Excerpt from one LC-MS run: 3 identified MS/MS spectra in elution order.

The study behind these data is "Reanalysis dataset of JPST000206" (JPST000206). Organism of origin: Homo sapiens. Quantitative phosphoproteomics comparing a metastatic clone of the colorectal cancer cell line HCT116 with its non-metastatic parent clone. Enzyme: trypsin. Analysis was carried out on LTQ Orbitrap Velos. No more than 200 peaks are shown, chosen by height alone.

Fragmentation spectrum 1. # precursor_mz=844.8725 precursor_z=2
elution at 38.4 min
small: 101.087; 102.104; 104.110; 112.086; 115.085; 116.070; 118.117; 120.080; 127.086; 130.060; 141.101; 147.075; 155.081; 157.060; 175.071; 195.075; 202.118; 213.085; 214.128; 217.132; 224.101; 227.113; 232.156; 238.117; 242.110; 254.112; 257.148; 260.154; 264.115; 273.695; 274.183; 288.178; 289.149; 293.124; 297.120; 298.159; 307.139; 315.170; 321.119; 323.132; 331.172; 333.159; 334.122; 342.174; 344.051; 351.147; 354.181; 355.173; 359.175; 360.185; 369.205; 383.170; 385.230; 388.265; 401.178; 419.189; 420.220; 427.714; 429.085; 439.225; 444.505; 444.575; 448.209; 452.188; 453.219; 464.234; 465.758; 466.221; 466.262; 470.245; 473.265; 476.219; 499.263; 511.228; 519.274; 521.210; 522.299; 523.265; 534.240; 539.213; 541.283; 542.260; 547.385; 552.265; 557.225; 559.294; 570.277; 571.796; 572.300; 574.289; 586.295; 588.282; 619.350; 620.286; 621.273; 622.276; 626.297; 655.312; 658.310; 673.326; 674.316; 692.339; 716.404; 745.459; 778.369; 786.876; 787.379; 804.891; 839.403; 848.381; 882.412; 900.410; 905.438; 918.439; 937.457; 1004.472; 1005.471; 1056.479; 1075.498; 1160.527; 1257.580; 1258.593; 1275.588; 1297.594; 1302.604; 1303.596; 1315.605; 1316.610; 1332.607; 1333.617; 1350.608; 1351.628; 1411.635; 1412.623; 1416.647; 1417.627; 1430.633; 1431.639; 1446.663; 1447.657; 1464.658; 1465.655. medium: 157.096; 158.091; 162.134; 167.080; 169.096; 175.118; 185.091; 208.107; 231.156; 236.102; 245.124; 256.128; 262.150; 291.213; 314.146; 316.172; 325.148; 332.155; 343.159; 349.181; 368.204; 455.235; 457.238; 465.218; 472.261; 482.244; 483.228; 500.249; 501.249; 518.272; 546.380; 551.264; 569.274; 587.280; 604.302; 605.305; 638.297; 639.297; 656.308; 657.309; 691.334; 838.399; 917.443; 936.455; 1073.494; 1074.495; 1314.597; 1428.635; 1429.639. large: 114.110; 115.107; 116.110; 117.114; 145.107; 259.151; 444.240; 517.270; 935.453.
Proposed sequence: (itraq4)-NGPSSS(ph)PFSSPASSR, 95%
Explained peaks:
112.086 imm(R-NH3)
114.110 reporter ion
115.107 reporter ion
116.110 reporter ion
117.114 reporter ion
118.117 reporter ion iso1
120.080 imm(F)
127.086 GP-CO internal
141.101 PA-CO internal
145.107 tag ion
147.075 SS-CO internal
155.081 GP internal
157.060 SS-H2O internal
157.096 PS-CO internal
158.091 y1-NH3
167.080 PS-H2O internal
169.096 PA internal
175.071 SS internal
175.118 y1
185.091 PS internal
224.101 GPS-H2O internal
231.156 a1
232.156 a1 iso1
238.117 SPA-H2O internal
242.110 GPS internal
245.124 y2-NH3
256.128 SPA internal
259.151 b1
260.154 b1 iso1
262.150 y2
288.178 a2
298.159 b2-H2O
316.172 b2
331.172 y3-H2O
332.155 y3-NH3
333.159 y3-NH3 iso1
343.159 SSPA internal
349.181 y3
385.230 a3
419.189 PFSS internal
420.220 y4
482.244 b4-H2O
483.228 b4-NH3
499.263 y5-H2O
517.270 y5
518.272 y5 iso1
519.274 y5 iso2
569.274 b5-H2O
570.277 b5-H2O iso1
586.295 y6-H2O
587.280 PFSSPA internal
588.282 PFSSPA internal iso1
604.302 y6
605.305 y6 iso1
638.297 y13-H3PO4^2
656.308 b6-H3PO4
657.309 b6-H3PO4 iso1
658.310 b6-H3PO4 iso2
673.326 y7-H2O
691.334 y7
692.339 y7 iso1
838.399 y8
839.403 y8 iso1
917.443 y9-H2O
918.439 y9-H2O iso1
935.453 y9
936.455 y9 iso1
937.457 y9 iso2
1004.472 y10-H3PO4
1005.471 y10-H3PO4 iso1
1275.588 y13-H3PO4
1332.607 y14-H3PO4
1333.617 y14-H3PO4 iso1
1416.647 b14-H3PO4
1417.627 b14-H3PO4 iso1

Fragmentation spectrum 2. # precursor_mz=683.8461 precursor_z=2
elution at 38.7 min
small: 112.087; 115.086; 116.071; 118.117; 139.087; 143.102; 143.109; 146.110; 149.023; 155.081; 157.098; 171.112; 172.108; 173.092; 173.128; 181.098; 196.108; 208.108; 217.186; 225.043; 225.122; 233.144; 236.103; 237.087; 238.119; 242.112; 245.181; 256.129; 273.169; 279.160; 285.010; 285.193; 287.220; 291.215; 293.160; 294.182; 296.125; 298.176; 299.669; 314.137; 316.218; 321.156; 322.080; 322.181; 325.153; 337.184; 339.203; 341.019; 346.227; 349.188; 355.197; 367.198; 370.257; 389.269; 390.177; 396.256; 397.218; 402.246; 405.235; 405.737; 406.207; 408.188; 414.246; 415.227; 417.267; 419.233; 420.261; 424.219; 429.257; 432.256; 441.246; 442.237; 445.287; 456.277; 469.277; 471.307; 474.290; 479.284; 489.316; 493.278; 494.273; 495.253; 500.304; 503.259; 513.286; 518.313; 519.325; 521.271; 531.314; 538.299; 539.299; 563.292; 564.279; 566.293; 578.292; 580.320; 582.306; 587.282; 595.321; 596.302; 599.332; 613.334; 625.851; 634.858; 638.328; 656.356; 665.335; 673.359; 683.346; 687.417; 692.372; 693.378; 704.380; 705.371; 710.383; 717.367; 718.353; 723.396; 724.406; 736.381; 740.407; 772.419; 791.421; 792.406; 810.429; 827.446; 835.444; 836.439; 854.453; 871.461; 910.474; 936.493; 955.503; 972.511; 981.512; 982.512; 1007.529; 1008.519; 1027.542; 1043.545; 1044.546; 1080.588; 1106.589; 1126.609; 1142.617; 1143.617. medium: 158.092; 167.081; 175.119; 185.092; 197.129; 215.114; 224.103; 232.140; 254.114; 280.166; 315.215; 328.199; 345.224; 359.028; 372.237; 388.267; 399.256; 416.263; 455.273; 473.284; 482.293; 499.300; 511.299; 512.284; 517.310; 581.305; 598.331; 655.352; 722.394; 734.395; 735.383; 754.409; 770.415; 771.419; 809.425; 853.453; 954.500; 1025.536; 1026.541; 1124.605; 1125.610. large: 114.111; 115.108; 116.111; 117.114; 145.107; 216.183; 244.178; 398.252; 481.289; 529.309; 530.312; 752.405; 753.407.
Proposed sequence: (itraq4)-VATTPGS(ph)PSLGR, 98%
Explained peaks:
112.087 imm(R-NH3)
114.111 reporter ion
115.108 reporter ion
116.111 reporter ion
117.114 reporter ion
118.117 reporter ion iso1
145.107 tag ion
146.110 tag ion iso1
155.081 PG internal
157.098 PS-CO internal
158.092 y1-NH3
167.081 PS-H2O internal
171.112 LG internal
173.092 AT internal
175.119 y1
185.092 PS internal
215.114 y2-NH3
216.183 a1
217.186 a1 iso1
232.140 y2
233.144 y2 iso1
238.119 TPG-H2O internal
244.178 b1
245.181 b1 iso1
256.129 TPG internal
280.166 PSL-H2O internal
287.220 a2
298.176 PSL internal
299.669 y6-H3PO4^2
315.215 b2
316.218 b2 iso1
322.080 PGS(ph) internal
328.199 y3-NH3
345.224 y3
346.227 y3 iso1
355.197 PSLG internal
388.267 a3
389.269 a3 iso1
398.252 b3-H2O
399.256 b3-H2O iso1
414.246 y4-H2O
415.227 y4-NH3
416.263 b3
417.267 b3 iso1
432.256 y4
489.316 a4
499.300 b4-H2O
500.304 b4-H2O iso1
511.299 y5-H2O
512.284 y5-NH3
513.286 y5-NH3 iso1
517.310 b4
518.313 b4 iso1
529.309 y5
530.312 y5 iso1
531.314 y5 iso2
598.331 y6-H3PO4
599.332 y6-H3PO4 iso1
634.858 precursor-H3PO4^2
655.352 y7-H3PO4
656.356 y7-H3PO4 iso1
740.407 b7-H3PO4
752.405 y8-H3PO4
753.407 y8-H3PO4 iso1
754.409 y8-H3PO4 iso2
853.453 y9-H3PO4
854.453 y9-H3PO4 iso1
954.500 y10-H3PO4
955.503 y10-H3PO4 iso1
1025.536 y11-H3PO4
1026.541 y11-H3PO4 iso1
1027.542 y11-H3PO4 iso2

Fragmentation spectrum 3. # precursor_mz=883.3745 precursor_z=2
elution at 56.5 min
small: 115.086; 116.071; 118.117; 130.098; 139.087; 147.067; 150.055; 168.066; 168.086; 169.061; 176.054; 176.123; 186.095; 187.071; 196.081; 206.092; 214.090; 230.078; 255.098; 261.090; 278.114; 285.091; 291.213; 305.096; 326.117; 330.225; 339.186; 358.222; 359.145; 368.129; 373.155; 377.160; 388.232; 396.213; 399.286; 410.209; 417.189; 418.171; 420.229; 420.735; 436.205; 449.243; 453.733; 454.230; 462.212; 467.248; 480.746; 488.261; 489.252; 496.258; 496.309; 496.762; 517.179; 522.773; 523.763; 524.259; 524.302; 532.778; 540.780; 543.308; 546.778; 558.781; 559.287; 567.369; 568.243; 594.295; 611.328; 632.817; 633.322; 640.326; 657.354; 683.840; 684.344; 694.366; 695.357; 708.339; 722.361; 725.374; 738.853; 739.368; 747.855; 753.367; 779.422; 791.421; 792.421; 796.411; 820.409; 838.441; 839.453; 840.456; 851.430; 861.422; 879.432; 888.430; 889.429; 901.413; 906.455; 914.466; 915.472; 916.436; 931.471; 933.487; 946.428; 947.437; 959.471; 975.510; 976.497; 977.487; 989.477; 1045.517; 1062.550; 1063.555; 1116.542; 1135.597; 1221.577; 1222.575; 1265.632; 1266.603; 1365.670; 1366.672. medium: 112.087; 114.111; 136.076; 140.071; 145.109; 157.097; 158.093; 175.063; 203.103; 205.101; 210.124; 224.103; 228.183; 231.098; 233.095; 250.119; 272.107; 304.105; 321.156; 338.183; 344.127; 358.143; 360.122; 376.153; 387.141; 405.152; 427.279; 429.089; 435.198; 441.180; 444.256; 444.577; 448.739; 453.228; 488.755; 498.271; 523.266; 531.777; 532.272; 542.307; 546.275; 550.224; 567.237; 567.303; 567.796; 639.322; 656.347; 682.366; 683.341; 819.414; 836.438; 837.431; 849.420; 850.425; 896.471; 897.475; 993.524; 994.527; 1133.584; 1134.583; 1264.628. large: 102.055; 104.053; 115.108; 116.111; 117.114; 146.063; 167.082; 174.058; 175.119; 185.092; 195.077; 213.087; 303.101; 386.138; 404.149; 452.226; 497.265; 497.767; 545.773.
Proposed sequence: (ac)-METMAS(ph)PGK(itraq4)DNYR, 99%
Explained peaks:
102.055 imm(E)
104.053 imm(M)
112.087 imm(R-NH3)
114.111 reporter ion
115.108 reporter ion
116.111 reporter ion
117.114 reporter ion
118.117 reporter ion iso1
136.076 imm(Y)
145.109 tag ion
146.063 a1
147.067 a1 iso1
158.093 y1-NH3
174.058 b1
175.063 b1 iso1
175.119 y1
176.123 y1 iso1
203.103 ET-CO internal
205.101 TM-CO internal
213.087 ET-H2O internal
214.090 ET-H2O internal iso1
230.078 DN internal
231.098 ET internal
233.095 TM internal
250.119 NY-CO internal
278.114 NY internal
285.091 b2-H2O
303.101 b2
304.105 b2 iso1
321.156 y2-NH3
330.225 GK(itraq4) internal
338.183 y2
339.186 y2 iso1
376.153 a3
377.160 a3 iso1
386.138 b3-H2O
387.141 b3-H2O iso1
388.232 K(itraq4)D internal
404.149 b3
405.152 b3 iso1
427.279 PGK(itraq4) internal
435.198 y3-NH3
436.205 y3-NH3 iso1
448.739 y6^2
449.243 y6^2 iso1
452.226 y3
453.228 y3 iso1
454.230 y3 iso2
488.261 y7-H2O^2
488.755 y7-NH3^2
489.252 y7-NH3^2 iso1
497.265 y7^2
497.767 y7^2 iso1
498.271 y7^2 iso2
517.179 b4-H2O
531.777 y8-H3PO4^2
532.272 y8-H3PO4^2 iso1
532.778 y8-H3PO4^2 iso2
542.307 PGK(itraq4)D internal
543.308 PGK(itraq4)D internal iso1
550.224 y4-NH3
559.287 GK(itraq4)DN internal
632.817 y10-H3PO4^2
633.322 y10-H3PO4^2 iso1
656.347 PGK(itraq4)DN internal
657.354 PGK(itraq4)DN internal iso1
683.341 y11-H3PO4^2
683.840 y11-H3PO4^2 iso1
684.344 y11-H3PO4^2 iso2
747.855 y12-H3PO4^2
819.414 PGK(itraq4)DNY internal
820.409 PGK(itraq4)DNY internal iso1
839.453 y5
840.456 y5 iso1
896.471 y6
897.475 y6 iso1
975.510 y7-H2O
976.497 y7-NH3
977.487 y7-NH3 iso1
993.524 y7
994.527 y7 iso1
1062.550 y8-H3PO4
1063.555 y8-H3PO4 iso1
1133.584 y9-H3PO4
1134.583 y9-H3PO4 iso1
1135.597 y9-H3PO4 iso2
1264.628 y10-H3PO4
1265.632 y10-H3PO4 iso1
1365.670 y11-H3PO4
1366.672 y11-H3PO4 iso1